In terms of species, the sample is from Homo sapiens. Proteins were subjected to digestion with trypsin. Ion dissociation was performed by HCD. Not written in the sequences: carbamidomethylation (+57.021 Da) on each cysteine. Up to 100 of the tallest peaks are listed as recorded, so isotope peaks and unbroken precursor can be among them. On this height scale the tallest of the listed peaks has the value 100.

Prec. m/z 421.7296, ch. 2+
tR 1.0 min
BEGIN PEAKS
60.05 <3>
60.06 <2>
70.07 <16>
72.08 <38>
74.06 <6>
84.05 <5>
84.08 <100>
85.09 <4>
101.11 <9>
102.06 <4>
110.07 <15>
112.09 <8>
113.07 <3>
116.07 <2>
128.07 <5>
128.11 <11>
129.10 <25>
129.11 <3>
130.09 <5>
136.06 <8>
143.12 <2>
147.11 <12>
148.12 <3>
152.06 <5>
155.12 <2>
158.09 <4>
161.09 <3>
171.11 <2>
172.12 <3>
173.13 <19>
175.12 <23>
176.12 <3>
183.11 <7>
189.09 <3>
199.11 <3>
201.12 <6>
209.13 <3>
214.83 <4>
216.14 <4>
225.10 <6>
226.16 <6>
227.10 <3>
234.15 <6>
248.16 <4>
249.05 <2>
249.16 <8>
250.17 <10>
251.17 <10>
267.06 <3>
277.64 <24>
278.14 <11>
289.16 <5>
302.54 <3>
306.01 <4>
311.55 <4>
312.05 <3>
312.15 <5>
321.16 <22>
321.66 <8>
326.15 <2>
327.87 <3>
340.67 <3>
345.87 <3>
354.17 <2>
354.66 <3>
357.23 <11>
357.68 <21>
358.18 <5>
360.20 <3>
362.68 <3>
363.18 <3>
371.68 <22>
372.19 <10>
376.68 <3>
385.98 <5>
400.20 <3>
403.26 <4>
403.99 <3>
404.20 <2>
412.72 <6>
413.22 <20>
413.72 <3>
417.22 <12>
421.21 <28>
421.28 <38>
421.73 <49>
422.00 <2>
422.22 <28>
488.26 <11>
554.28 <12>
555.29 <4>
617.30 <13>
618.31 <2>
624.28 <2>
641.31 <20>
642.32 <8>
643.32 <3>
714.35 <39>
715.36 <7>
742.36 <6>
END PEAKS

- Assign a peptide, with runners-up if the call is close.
  KPEQGQR
Confidence: probable, 95%

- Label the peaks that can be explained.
  70.07 -> imm. P; 84.05 -> imm. E-H2O; 84.08 -> imm. K-NH3; 85.09 -> imm. K-NH3 isotope; 101.11 -> a1; 102.06 -> imm. E; 112.09 -> imm. R-NH3; 129.11 -> imm. R; 158.09 -> y1-NH3; 175.12 -> y1; 176.12 -> y1 isotope; 209.13 -> b2-NH3; 226.16 -> b2; 357.68 -> y6++; 358.18 -> y6++ isotope; 360.20 -> y3; 412.72 -> parent-H2O++; 413.22 -> parent-NH3++; 413.72 -> parent-NH3++ isotope; 421.73 -> parent++; 488.26 -> y4; 617.30 -> y5; 714.35 -> y6; 715.36 -> y6 isotope
Probably co-isolated: VTSHQNR [z=2] - 201.12 -> b2; 289.16 -> y2; 417.22 -> y3; 554.28 -> y4; 641.31 -> y5; 742.36 -> y6